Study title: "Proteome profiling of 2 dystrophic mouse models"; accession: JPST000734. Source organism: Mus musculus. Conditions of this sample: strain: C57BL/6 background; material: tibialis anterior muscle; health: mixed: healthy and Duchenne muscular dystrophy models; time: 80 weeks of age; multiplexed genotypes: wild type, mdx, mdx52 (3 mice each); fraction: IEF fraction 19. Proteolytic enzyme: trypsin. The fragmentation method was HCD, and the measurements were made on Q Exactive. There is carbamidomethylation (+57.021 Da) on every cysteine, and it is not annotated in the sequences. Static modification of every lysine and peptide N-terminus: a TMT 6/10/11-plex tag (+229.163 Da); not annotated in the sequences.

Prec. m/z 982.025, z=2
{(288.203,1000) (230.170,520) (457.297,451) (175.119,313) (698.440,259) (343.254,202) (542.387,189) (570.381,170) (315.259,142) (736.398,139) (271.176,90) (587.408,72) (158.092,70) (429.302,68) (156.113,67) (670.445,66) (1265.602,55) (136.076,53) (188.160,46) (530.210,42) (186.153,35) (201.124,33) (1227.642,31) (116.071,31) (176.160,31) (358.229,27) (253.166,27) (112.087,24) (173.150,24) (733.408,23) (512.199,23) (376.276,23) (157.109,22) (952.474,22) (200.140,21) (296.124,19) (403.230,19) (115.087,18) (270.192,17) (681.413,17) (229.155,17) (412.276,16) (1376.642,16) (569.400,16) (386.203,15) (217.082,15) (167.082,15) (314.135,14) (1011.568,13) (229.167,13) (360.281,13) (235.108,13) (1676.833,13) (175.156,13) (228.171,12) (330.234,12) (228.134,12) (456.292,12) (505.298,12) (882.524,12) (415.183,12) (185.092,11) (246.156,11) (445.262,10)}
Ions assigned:
112.087  immonium R-17
136.076  immonium Y
157.109  y1-18
158.092  y1-17
167.082  internal-PS-18
175.119  y1
185.092  internal-PS
200.140  internal-NI-28
217.082  internal-SE
228.134  internal-NI
230.170  tag ion
235.108  internal-YA
270.192  y2-18
271.176  y2-17
288.203  y2
296.124  internal-PSE-18
314.135  internal-PSE
315.259  a1
343.254  b1
386.203  y3-17
403.230  y3
415.183  internal-PSET
429.302  a2
457.297  b2
530.210  internal-PSETD
542.387  a3
570.381  b3
670.445  a4
681.413  b4-17
698.440  b4
736.398  y6
882.524  b6
952.474  y8
1011.568  b7
1227.642  b9
1265.602  y11
1376.642  y12-17
Peptide candidates:
1. LNIQPSETDYAVDIR | 99%
Theoretical neutral mass: 1962.0261 Da; Bonds covered: 10 of 14; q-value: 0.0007; Residues whose order the peaks leave open: P5-S6, T8-D9, Y10-V12